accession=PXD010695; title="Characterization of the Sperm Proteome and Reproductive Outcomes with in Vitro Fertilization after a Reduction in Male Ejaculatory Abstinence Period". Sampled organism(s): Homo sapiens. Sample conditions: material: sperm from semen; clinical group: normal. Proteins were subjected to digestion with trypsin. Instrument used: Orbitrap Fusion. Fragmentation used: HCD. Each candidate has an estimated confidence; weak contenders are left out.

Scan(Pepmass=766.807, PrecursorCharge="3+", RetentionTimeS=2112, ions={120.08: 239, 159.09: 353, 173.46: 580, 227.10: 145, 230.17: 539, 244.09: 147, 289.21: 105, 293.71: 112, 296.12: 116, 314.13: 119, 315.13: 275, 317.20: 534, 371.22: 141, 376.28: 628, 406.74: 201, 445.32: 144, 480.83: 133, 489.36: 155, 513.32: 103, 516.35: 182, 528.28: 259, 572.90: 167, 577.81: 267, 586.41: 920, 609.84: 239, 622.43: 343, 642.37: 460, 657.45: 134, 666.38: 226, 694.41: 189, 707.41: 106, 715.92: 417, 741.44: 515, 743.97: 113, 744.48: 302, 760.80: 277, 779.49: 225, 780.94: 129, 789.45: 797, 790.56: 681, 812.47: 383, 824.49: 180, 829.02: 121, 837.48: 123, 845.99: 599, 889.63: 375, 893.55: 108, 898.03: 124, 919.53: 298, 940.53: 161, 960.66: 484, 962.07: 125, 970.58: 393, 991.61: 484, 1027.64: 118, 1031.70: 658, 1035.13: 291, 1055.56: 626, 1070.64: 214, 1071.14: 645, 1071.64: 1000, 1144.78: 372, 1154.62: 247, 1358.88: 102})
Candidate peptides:
1. (tmt)-SPVEVAQDVLAAVGK(tmt)K(tmt) (confidence 99%)
Mods: a TMT 6/10/11-plex tag on the N-terminus, a TMT 6/10/11-plex tag on K15 and a TMT 6/10/11-plex tag on K16; Molecular formula: C95[13C]12H183N22[15N]3O29; Matched intensity: 49%; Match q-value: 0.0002; Residues the ladder does not order: P2-V3, G14-K15
Peak assignments:
m/z 790.56: y3
m/z 1031.70: y6
m/z 376.28: y1
m/z 1055.56: b8
m/z 230.17: intact tag
m/z 317.20: b1
m/z 741.44: b5
m/z 960.66: y5
m/z 991.61: y15^2+
m/z 642.37: b4
m/z 812.47: b6
m/z 889.63: y4
m/z 1144.78: y7
m/z 622.43: y8^2+
m/z 760.80: prec-18^3+
m/z 315.13: internal AQD
m/z 1154.62: b9
m/z 779.49: y11^2+
m/z 516.35: y6^2+
m/z 572.90: y7^2+
m/z 940.53: b7
m/z 244.09: internal QD
m/z 445.32: y4^2+
m/z 480.83: y5^2+
m/z 962.07: b15^2+
m/z 829.02: y12^2+
m/z 743.97: y10^2+
m/z 893.55: y13^2+
m/z 289.21: a1
m/z 513.32: b3
m/z 1358.88: y9